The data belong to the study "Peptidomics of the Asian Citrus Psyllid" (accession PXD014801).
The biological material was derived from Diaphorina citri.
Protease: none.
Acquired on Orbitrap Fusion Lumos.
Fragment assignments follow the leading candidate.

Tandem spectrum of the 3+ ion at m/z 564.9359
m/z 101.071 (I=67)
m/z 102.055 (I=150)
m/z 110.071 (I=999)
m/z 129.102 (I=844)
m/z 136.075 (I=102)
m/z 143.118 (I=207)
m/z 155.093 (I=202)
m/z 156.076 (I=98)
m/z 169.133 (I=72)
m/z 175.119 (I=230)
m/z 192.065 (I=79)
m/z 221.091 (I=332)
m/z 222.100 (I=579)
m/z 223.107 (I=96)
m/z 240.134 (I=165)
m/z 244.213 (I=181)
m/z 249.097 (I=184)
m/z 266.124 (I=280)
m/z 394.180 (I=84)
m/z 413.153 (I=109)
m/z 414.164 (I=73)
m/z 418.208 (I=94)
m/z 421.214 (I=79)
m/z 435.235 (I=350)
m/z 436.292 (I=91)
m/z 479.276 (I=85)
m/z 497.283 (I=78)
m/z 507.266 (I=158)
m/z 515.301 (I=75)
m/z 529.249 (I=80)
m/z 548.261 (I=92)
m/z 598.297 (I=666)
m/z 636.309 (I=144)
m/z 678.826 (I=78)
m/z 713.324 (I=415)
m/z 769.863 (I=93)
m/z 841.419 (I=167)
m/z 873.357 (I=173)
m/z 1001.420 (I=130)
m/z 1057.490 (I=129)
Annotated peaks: y1 +R at 175.119; y3 +PY at 435.235; y4 +Y at 598.297; y5 +D at 713.324; y6 +K at 841.419; y6 2+ at 421.214; y8 +SE at 1057.490; y8 2+ at 529.249; y11 2+ +GLE at 678.826; b2 +HQ at 266.124; b4 +AG at 394.180; b5 +L at 507.266; b6 +E at 636.309; b10 2+ at 548.261; y3-NH3 at 418.208; y13-NH3 2+ at 769.863; b2-NH3 at 249.097; imm(Q) at 101.071; imm(E) at 102.055; imm(H) at 110.071; imm(Y) at 136.075
Proposed sequence: HQAGLESEKDYPYR (confidence 0.99)
Error: -2.6 ppm
Cleavages seen: 10 of 13
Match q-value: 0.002
Order not fixed by the main ion series: H1-Q2, S7-E8, P12-Y13